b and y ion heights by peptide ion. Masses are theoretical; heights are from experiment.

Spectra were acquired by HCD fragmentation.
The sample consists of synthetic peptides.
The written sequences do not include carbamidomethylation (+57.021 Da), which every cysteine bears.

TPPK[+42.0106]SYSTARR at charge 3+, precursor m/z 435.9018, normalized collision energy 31
554.299 999 [y9 2+]
505.773 120 [y8 2+]
602.825 70 [y10 2+]
175.119 60 [y1]
199.108 50 [b2]
420.720 50 [y7 2+]
840.432 20 [y7]

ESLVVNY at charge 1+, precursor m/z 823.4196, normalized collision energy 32
330.166 999 [b3]
429.234 608 [b4]
296.124 250 [y2]
217.082 195 [b2]
395.193 76 [y3]
528.303 65 [b5]
182.081 33 [y1]
642.346 11 [b6]

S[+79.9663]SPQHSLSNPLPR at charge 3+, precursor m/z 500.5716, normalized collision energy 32
482.309 999 [y4]
272.172 430 [y2]
241.658 300 [y4 2+]
683.383 180 [y6]
385.256 120 [y3]
596.352 120 [y5]
623.339 110 [y11 2+]
175.119 100 [y1]
510.783 90 [y9 2+]
883.500 80 [y8]
1020.559 70 [y9]
666.855 60 [y12 2+]
796.468 30 [y7]
298.679 20 [y5 2+]

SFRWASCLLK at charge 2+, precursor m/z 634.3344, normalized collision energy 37
895.388 999 [b7]
147.113 869 [y1]
1008.472 669 [b8]
260.197 410 [y2]
735.357 320 [b6]
1121.556 200 [b9]
648.325 180 [b5]
391.209 130 [b3]
691.381 110 [y6]
235.108 90 [b2]
620.344 90 [y5]
877.460 90 [y7]
448.198 80 [b7 2+]
373.281 70 [y3]
577.288 60 [b4]
533.312 50 [y4]

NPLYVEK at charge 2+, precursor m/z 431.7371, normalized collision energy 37
538.287 999 [y4]
276.155 749 [y2]
147.113 639 [y1]
375.224 529 [y3]
651.371 230 [y5]
374.716 100 [y6 2+]
325.187 80 [b3]
212.103 50 [b2]
748.424 40 [y6]
488.250 20 [b4]

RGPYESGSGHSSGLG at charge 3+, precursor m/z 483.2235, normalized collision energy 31
630.274 999 [b13 2+]
474.246 534 [b4]
603.289 453 [b5]
514.731 256 [b10 2+]
558.247 221 [b11 2+]
214.130 128 [b2]
601.763 128 [b12 2+]
758.343 105 [y9]
845.375 105 [y10]
614.289 93 [y7]
891.396 93 [b9]
747.342 81 [b7]
189.123 70 [y2]
701.321 70 [y8]
311.183 58 [b3]
686.816 58 [b14 2+]
690.321 58 [b6]
557.268 46 [y6]
302.148 23 [b5 2+]
834.374 23 [b8]
1028.454 23 [b10]
345.664 12 [b6 2+]
423.191 12 [y10 2+]

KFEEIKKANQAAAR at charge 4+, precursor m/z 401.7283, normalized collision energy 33
317.193 999 [y3]
175.119 480 [y1]
388.230 440 [y4]
246.156 340 [y2]
544.809 130 [b9 2+]
479.283 110 [y9 2+]
363.541 80 [b9 3+]
516.289 80 [y5]
487.787 70 [b8 2+]
415.236 50 [y8 2+]
775.435 50 [b6]
701.369 40 [y7]
276.171 30 [b2]
159.100 20 [y3 2+]
258.648 20 [y5 2+]
405.213 20 [b3]
452.269 20 [b7 2+]
608.838 20 [b10 2+]
630.332 20 [y6]
647.340 20 [b5]
194.619 10 [y4 2+]
534.256 10 [b4]

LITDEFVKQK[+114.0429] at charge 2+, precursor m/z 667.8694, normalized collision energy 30
1108.563 999 [y8]
517.309 709 [y3]
227.175 509 [b2]
763.446 380 [y5]
616.378 370 [y4]
1007.516 290 [y7]
892.489 240 [y6]
261.156 200 [y1]
389.214 180 [y2]
554.785 140 [y8 2+]
328.223 90 [b3]
611.327 70 [y9 2+]
719.361 60 [b6]
572.293 50 [b5]
1074.583 50 [b9]
443.250 40 [b4]
1221.647 40 [y9]
818.429 30 [b7]
446.748 20 [y6 2+]
504.261 20 [y7 2+]

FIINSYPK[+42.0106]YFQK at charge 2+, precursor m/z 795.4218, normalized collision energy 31
852.461 999 [y6]
261.160 539 [b2]
1216.600 330 [y9]
1102.557 240 [y8]
1015.525 230 [y7]
1329.684 230 [y10]
585.303 170 [y4]
422.240 120 [y3]
755.409 60 [y5]
275.171 50 [y2]
374.244 50 [b3]
426.734 50 [y6 2+]
147.113 40 [y1]
835.435 40 [b7]
488.287 30 [b4]
575.319 30 [b5]
508.266 20 [y7 2+]
738.382 10 [b6]